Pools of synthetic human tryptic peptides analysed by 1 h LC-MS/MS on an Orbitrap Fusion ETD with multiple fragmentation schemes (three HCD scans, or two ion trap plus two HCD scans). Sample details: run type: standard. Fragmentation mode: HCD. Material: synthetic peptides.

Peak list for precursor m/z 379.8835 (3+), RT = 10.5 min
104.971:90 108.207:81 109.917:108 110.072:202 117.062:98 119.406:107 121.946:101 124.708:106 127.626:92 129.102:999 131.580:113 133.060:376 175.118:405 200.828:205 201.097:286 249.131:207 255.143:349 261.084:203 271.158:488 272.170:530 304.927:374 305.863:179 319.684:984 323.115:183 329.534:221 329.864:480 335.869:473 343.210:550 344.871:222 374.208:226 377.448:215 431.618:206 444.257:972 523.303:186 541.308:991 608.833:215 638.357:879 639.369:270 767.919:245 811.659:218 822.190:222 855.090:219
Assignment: DQKKPPTAPR
How sure: 99%
Lower-ranked matches: -
Calculated mass: 1136.6302 Da
Precursor error: -1.3 ppm
Intensity explained: 47%
Observed mass: 1136.629 Da
Order not fixed by the main ion series: D1-K4
What each peak is:
104.971 90 ?
108.207 81 ?
109.917 108 ?
110.072 202 ?
117.062 98 ?
119.406 107 ?
121.946 101 ?
124.708 106 ?
127.626 92 ?
129.102 999 ?
131.580 113 ?
133.060 376 ?
175.118 405 y1+
200.828 205 ?
201.097 286 ?
249.131 207 ?
255.143 349 y2-NH3+
261.084 203 ?
271.158 488 y5++
272.170 530 y2+
304.927 374 ?
305.863 179 ?
319.684 984 y6++
323.115 183 ?
329.534 221 ?
329.864 480 ?
335.869 473 ?
343.210 550 y3+
344.871 222 ?
374.208 226 precursor-NH3+++
377.448 215 ?
431.618 206 ?
444.257 972 y4+
523.303 186 y5-H2O+
541.308 991 y5+
608.833 215 ?
638.357 879 y6+
639.369 270 ?
767.919 245 ?
811.659 218 ?
822.190 222 ?
855.090 219 ?